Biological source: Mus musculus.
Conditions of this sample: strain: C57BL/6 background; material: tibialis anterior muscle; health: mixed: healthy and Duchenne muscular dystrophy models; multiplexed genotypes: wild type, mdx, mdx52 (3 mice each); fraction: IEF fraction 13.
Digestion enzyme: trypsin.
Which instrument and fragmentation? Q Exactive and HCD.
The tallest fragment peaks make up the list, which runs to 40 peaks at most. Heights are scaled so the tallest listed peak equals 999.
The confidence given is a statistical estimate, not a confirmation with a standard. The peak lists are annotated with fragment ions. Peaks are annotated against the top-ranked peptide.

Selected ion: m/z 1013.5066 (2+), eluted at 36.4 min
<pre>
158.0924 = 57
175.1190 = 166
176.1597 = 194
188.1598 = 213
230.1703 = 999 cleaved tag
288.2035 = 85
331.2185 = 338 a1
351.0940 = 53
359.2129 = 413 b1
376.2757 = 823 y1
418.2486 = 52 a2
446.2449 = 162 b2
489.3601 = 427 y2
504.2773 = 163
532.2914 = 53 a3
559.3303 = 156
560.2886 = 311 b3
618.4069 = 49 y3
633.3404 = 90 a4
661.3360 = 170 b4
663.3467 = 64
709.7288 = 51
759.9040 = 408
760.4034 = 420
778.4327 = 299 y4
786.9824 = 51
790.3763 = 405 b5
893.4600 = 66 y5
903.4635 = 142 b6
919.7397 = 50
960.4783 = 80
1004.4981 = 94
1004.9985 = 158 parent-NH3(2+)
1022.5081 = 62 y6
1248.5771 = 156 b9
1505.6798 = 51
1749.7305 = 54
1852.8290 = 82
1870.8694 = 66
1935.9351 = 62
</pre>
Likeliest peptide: [+229.1629]-ESNTELTEDC[+57.0215]EIK[+229.1629] (high, 99%)
Modifications: a TMT 6/10/11-plex tag on the N-terminus, carbamidomethylation on C10 and a TMT 6/10/11-plex tag on K13; Formula: C78[13C]8H142N18[15N]2O33S; Theoretical neutral mass: 2024.9978 Da; Precursor mass error: +0.4 ppm; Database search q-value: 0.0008; Measured neutral mass: 2024.999 Da; Residues the ladder does not order: none